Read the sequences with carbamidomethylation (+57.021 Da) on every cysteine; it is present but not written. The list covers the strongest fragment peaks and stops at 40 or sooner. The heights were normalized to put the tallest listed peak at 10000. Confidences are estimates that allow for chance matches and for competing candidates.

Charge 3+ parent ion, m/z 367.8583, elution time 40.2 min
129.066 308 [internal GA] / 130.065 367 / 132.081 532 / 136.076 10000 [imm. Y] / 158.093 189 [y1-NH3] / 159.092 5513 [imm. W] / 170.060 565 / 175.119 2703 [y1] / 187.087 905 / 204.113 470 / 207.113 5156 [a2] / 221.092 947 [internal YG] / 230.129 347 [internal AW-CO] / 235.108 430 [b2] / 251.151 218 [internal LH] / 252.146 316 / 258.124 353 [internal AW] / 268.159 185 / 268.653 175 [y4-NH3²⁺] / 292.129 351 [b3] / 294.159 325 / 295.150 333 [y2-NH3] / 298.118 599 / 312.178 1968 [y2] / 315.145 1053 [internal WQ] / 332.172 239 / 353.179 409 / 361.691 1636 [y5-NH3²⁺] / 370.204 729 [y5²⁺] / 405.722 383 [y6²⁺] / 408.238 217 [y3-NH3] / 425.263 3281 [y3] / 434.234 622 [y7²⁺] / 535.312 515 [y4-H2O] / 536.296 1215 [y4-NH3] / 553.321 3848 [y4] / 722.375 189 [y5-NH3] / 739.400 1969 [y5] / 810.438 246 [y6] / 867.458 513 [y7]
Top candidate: AYGAWQLHR (almost certain, 99%)
Calculated monoisotopic mass: 1100.5516 Da
Explained intensity: 90%
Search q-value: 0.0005
Protein match: Mycocerosic acid synthase-like polyketide synthase (pks5, O53901)

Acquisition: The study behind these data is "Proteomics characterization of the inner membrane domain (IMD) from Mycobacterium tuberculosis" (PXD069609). Taxonomy: Mycobacterium tuberculosis TBR27. Conditions of this sample: material: inner membrane domain fraction; medium: Middlebrook 7H9 with OADC. Protease used: trypsin. Acquired on Q Exactive.